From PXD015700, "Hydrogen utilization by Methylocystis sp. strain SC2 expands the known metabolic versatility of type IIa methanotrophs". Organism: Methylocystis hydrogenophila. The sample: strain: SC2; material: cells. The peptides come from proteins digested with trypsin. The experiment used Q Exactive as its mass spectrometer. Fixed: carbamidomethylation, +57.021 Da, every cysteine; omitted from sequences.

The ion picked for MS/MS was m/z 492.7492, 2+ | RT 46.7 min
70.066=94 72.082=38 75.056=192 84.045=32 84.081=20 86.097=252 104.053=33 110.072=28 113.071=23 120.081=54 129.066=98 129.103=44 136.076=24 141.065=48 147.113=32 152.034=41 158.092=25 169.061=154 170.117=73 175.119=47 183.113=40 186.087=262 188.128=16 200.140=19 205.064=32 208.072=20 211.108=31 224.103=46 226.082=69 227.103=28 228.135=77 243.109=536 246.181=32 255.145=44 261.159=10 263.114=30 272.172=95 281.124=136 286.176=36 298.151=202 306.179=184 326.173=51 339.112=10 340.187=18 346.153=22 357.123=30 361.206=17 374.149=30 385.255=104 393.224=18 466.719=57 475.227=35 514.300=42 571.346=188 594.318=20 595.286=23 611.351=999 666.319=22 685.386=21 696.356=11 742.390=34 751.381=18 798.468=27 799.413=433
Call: GQGMPELPR
Assignment confidence: 99%
Modifications: none; Calculated monoisotopic mass: 983.4859 Da; Share of listed intensity explained: 65%; Cleavages seen: 7 of 8; Neutral mass: 983.484 Da; Residues the ladder does not order: G1-Q2
Fragment annotation:
y5 611.35
b3 243.11
y7 799.41
b2 186.09
L/I immonium 86.10
y5^2 306.18
b2-NH3 169.06
y3 385.26
y2 272.17
P immonium 70.07
b3-NH3 226.08
y1 175.12
y2-NH3 255.15
y4 514.30
y6 742.39
M immonium 104.05
E-H2O immonium 84.05
b4 374.15
b4-NH3 357.12
internal-PE 227.10
a2 158.09
a4 346.15
internal-PEL 340.19